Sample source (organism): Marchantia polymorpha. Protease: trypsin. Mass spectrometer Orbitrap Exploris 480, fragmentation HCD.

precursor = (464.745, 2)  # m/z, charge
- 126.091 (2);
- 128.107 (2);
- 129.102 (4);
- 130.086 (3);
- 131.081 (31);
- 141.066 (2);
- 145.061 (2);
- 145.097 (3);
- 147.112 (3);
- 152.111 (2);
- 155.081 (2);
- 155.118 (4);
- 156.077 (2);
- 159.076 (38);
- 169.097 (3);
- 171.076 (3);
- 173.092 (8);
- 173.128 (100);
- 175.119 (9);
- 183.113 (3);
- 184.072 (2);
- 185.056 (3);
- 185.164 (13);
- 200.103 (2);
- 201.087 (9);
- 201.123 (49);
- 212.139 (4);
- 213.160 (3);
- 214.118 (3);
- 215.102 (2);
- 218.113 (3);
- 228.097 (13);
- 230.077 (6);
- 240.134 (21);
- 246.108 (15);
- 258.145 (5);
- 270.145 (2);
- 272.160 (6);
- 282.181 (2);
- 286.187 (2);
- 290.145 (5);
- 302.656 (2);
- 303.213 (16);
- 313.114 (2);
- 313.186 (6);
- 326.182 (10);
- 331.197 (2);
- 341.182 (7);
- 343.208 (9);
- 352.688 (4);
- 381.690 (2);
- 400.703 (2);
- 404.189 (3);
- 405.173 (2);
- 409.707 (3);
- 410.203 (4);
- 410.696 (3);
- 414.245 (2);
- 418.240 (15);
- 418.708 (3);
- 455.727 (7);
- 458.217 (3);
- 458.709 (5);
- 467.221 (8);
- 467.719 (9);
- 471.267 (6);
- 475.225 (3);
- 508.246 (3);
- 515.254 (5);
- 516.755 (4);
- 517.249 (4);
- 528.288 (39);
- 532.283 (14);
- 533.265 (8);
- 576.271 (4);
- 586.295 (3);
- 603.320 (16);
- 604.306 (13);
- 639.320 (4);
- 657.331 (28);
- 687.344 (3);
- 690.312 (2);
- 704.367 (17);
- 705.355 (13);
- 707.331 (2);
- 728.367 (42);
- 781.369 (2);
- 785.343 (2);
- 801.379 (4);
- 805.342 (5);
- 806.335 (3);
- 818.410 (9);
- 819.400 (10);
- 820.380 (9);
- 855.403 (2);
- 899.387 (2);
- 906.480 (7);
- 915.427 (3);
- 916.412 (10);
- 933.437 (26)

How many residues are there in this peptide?
10 residues in total.

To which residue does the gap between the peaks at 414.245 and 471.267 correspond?
Between the peaks lies a gap of 57.022, matching glycine (G), for which the residue mass is 57.021.

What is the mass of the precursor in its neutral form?
927.475 Da [(m/z − 1.00728) × 2].

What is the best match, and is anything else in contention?
SLAEGGAPAR
Posterior probability: 0.99

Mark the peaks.
173.128 = a2; 175.119 = y1; 183.113 = b2-H2O; 201.123 = b2; 240.134 = int(APA); 272.160 = b3; 326.182 = y3-NH3; 343.208 = y3; 414.245 = y4; 471.267 = y5; 528.288 = y6; 639.320 = y7-H2O; 657.331 = y7; 728.367 = y8

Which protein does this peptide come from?
galactinol--sucrose galactosyltransferase (Mp_3g19770, A0AAF6B2P3), residues 395 to 404.

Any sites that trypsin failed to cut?
None were missed.

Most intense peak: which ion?
At m/z 173.128 the ion is a2, which denotes the first 2 residues (SL), charge 1+, minus CO.